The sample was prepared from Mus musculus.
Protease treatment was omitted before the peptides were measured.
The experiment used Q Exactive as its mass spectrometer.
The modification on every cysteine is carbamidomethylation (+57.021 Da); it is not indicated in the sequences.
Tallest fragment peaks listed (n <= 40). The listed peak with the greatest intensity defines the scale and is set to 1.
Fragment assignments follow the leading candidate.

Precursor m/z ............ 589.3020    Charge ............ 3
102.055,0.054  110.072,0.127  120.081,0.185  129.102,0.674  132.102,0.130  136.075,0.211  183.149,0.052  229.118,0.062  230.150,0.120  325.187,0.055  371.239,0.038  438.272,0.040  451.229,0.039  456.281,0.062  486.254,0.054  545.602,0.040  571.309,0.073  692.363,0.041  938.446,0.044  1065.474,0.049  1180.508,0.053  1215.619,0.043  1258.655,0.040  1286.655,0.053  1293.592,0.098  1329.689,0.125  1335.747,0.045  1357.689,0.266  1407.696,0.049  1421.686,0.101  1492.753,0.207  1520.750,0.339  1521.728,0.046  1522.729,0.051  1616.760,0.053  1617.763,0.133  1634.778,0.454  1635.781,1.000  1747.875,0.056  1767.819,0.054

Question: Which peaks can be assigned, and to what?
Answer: y1 +L = 132.102, y8 = 938.446, b4 = 456.281, b5 +D = 571.309, b10 = 1215.619, b11 +A = 1286.655, b12 +A = 1357.689, b13 +Y = 1520.750, y2-NH3 = 229.118, y11-NH3 = 1293.592, b3-H2O = 325.187, b4-H2O = 438.272, b14-NH3 = 1617.763, a11 = 1258.655, a12 = 1329.689, a13 = 1492.753, internal IDKE = 486.254, immonium E = 102.055, immonium Y = 136.075

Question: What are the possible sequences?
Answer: (ac)-ATKIDKEACRAAYNL
Match probability: 99%
Also possible: -

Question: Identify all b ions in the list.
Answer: b4, b5, b10, b11, b12 and b13.